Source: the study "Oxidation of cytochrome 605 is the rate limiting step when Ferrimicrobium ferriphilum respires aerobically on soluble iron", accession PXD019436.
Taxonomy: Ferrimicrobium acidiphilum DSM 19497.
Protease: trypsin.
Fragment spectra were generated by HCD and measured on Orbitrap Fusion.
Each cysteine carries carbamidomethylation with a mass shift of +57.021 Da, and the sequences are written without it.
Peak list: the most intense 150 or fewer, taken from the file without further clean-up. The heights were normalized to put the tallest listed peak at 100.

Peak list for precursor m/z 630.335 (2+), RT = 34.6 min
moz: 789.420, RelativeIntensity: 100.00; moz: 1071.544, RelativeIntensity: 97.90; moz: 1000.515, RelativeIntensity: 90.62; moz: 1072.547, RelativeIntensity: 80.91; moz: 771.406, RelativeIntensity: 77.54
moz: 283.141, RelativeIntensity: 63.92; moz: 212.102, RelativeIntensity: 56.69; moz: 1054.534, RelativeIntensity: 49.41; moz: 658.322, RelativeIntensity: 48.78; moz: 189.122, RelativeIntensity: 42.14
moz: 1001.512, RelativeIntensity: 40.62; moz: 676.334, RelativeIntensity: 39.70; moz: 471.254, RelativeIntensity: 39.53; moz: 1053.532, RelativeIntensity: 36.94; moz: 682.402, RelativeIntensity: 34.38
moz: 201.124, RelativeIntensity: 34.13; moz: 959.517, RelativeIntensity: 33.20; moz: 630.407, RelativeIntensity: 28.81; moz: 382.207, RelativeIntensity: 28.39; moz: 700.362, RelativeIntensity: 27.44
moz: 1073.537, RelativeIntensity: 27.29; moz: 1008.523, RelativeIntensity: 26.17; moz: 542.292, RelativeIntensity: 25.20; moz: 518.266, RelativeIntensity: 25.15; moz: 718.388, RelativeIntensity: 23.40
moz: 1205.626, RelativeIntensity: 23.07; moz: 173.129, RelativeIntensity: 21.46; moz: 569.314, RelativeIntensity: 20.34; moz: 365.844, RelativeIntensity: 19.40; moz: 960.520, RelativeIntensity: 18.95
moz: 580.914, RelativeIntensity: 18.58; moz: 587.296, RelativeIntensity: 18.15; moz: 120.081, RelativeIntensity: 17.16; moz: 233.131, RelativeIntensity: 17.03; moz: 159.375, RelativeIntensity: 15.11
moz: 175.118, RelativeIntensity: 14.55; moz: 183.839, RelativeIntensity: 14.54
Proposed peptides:
* LSGPYSLAPNAVA (confidence 99%)
Formula: C57H90N14O18 | Calculated monoisotopic mass: 1258.6558 Da | Protein's organism: Ferrimicrobium acidiphilum | Termini: one end was not made by the enzyme | Stretches of unproven order: L1-S2, G3-Y5, S6-L7, P9-N10, V12-A13
Identified fragments: b8 = 789.420, b11 = 1071.544, b10 = 1000.515, b11 M+1 = 1072.547, b8-H2O = 771.406, int APN = 283.141, int PN = 212.102, b11-NH3 = 1054.534, y2 = 189.122, b10 M+1 = 1001.512, y5 = 471.254, b11-H2O = 1053.532, b2 = 201.124, int PNAV = 382.207, b7-H2O = 700.362, y6 = 542.292, b5 = 518.266, b7 = 718.388, a2 = 173.129